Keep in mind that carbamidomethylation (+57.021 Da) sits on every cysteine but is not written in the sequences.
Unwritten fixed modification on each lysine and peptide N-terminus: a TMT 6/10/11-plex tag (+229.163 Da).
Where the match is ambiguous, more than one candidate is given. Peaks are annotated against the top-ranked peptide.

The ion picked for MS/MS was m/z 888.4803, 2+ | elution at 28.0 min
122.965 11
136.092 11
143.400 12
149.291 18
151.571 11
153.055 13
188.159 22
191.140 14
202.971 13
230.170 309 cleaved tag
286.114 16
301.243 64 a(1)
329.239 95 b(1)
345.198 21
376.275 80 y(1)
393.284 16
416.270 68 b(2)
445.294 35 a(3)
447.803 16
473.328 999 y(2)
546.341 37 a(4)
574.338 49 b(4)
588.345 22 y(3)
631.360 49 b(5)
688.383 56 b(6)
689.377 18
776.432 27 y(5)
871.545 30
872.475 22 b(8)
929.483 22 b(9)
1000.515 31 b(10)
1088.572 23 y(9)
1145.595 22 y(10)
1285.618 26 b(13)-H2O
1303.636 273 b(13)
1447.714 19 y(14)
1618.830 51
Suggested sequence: VSGTGGPSGASTDPK, 99%
Modified residues: only the fixed ones | Calculated monoisotopic mass: 1774.9467 Da | Error: -0.4 ppm | Explained intensity: 89% | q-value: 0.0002 | Protein match: Calsyntenin-3 (Clstn3, Q99JH7) | Precursor neutral mass: 1774.946 Da

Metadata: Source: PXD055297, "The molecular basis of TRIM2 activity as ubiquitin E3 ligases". The study's record names Homo sapiens and Mus musculus. enzyme=trypsin. Precursor fragmentation: HCD.